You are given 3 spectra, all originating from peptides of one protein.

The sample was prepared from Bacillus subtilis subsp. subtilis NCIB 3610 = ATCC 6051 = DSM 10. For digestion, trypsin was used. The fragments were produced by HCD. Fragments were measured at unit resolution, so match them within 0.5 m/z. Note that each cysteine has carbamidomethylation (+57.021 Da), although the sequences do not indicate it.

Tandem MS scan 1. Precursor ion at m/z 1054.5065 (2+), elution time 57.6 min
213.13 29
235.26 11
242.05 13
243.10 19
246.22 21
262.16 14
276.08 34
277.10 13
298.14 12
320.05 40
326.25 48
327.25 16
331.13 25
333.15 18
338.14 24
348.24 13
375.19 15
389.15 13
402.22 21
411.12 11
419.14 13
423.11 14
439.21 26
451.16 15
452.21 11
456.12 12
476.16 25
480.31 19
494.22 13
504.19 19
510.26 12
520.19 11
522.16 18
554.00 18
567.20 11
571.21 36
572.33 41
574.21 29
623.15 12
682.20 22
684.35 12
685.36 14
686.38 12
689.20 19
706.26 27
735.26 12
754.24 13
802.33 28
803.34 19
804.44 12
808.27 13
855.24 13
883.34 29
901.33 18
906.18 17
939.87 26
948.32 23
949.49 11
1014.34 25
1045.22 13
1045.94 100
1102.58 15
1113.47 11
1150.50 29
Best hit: KGFFSDLYSDLETGEMIR
How sure: very high, 99%
Fragment assignments: 419.14 [y3], 706.26 [y6], 948.32 [y8], 1150.50 [y10], 333.15 [b3], 480.31 [b4], 567.20 [b5], 682.20 [b6], 689.20 [y6-NH3], 949.49 [y8 isotope]

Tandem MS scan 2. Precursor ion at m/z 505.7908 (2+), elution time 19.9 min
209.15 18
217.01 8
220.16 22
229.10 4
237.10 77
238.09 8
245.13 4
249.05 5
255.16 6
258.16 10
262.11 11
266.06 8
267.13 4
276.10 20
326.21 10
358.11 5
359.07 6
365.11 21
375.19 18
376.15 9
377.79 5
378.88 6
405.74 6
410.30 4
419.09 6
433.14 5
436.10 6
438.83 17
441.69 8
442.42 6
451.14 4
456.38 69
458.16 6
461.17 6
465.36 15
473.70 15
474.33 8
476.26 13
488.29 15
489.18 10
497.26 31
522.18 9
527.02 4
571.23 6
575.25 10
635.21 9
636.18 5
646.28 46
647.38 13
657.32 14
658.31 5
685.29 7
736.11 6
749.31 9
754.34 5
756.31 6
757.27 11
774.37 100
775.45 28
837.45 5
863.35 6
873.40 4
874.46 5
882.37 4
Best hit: VHQAVTSLR
How sure: very high, 99%
Fragment assignments: 375.19 [y3], 476.26 [y4], 575.25 [y5], 646.28 [y6], 774.37 [y7], 456.38 [y8²⁺], 237.10 [b2], 365.11 [b3], 436.10 [b4], 358.11 [y3-NH3], 458.16 [y4-H2O], 756.31 [y7-H2O], 419.09 [b4-NH3], 209.15 [a2], 497.26 [parent-H2O²⁺], 647.38 [y6 isotope], 775.45 [y7 isotope]

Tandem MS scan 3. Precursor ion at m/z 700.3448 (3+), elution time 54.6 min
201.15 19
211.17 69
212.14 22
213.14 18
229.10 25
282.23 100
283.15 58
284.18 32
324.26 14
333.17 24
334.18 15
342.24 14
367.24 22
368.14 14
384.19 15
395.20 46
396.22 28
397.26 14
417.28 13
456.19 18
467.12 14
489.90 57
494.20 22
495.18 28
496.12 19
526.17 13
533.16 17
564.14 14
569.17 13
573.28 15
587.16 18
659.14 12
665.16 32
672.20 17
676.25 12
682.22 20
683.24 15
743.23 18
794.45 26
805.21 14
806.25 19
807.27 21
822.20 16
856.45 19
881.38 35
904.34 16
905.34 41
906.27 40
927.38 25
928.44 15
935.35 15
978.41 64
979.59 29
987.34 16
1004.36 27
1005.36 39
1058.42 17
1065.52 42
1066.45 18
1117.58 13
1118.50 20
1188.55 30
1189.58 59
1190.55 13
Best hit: YFQGYYLVSPSETFLER
How sure: very high, 99%
Fragment assignments: 417.28 [y3], 564.14 [y4], 665.16 [y5], 333.17 [y5²⁺], 794.45 [y6], 881.38 [y7], 978.41 [y8], 489.90 [y8²⁺], 1065.52 [y9], 533.16 [y9²⁺], 659.14 [b5], 935.35 [b7], 979.59 [y8 isotope], 1066.45 [y9 isotope]

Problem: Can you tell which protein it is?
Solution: Uncharacterized EAL-domain containing protein YkuI (ykuI, O35014).

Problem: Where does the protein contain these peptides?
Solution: YFQGYYLVSPSETFLER (227-243), VHQAVTSLR (279-287), KGFFSDLYSDLETGEMIR (362-379).

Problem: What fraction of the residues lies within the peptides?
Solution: That is 44 of 407 residues, so 11%.